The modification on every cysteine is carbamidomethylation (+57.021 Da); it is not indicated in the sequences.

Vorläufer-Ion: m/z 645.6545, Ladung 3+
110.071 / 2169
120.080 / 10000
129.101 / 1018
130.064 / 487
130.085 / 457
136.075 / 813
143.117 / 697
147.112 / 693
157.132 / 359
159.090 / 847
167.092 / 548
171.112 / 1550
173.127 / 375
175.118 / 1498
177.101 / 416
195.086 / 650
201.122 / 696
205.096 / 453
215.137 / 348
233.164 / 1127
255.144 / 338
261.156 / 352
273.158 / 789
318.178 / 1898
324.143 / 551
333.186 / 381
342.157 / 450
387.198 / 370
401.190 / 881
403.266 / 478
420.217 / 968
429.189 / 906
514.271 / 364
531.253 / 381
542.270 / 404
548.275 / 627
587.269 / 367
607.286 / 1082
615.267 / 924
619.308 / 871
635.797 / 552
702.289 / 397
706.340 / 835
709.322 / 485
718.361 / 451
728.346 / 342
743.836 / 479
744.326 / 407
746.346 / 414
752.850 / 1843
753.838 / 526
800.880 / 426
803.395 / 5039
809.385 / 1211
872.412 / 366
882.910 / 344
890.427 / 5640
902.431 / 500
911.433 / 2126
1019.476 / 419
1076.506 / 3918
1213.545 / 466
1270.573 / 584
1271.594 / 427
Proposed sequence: IGFLSFGHWSPSAQSGTR
P(correct): 99%
Theoretical neutral mass: 1933.9435 Da | Mass error: -0.9 ppm | Intensity explained: 80% | Bond coverage: 16 of 17 | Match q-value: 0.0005 | Residues whose order the peaks leave open: G16-T17
Assigned peaks: immonium F 120.08 | y9 890.43 | y8 803.40 | y10 1076.51 | immonium H 110.07 | y17^2+ 911.43 | b3 318.18 | y14^2+ 752.85 | b2 171.11 | y1 175.12 | y15^2+ 809.39 | internal-FL-CO 233.16 | y11^2+ 607.29 | y4 420.22 | y6 619.31 | immonium W 159.09 | y7 706.34 | a2 143.12 | internal-LS 201.12 | internal-GH 195.09 | y5 548.28 | y12 1270.57 | y12^2+ 635.80 | internal-HW 324.14 | internal-GH-CO 167.09 | y17-H2O^2+ 902.43 | y13^2+ 709.32 | y14-H2O^2+ 743.84 | y11 1213.55 | internal-GF 205.10 | y15-NH3^2+ 800.88 | internal-GF-CO 177.10 | y14-NH3^2+ 744.33 | y3 333.19 | y5-NH3 531.25 | internal-LS-CO 173.13 | y9-H2O 872.41 | internal-FL 261.16 | y16^2+ 882.91

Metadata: Digest: trypsin. What were the spectra measured on? Q Exactive HF-X.